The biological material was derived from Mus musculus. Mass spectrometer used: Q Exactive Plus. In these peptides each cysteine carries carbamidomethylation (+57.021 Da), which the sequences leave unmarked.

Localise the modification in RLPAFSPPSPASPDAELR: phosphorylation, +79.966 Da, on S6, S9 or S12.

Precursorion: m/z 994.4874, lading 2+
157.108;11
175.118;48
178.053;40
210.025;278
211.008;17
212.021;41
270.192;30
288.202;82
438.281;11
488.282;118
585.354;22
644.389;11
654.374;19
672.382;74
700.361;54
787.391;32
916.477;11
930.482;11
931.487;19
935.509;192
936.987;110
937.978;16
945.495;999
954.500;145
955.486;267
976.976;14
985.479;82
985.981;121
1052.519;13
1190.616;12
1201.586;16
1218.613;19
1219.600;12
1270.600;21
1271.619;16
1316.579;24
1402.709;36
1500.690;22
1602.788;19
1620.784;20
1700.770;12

S9 is the modified position, so the peptide reads RLPAFSPPS[Phospho]PASPDAELR. b6 at 672.382 and y12 at 1316.579 can be explained by S9 but not by S6. With the modification on S9 there is a fit to y7 at 787.391, y9 at 955.486 and b11 at 1201.586; with it on S12 there is not.

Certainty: 98%
Peak annotations:
157.108,y1-H2O
175.118,y1
270.192,b2
288.202,y2
438.281,b4
488.282,y4
585.354,b5
644.389,a6
654.374,b6-H2O
672.382,b6
700.361,y6
787.391,y7
935.509,b9-H3PO4
945.495,p-H3PO4²⁺
955.486,y9
985.479,p-H2O²⁺
985.981,p-NH3²⁺
1190.616,b12-H3PO4
1201.586,b11
1218.613,y12-H3PO4
1219.600,y12-H3PO4+i
1270.600,b12-H2O
1271.619,b12-H2O+i
1316.579,y12
1402.709,b14-H3PO4
1500.690,b14
1602.788,b16-H3PO4
1620.784,y16-H3PO4
1700.770,b16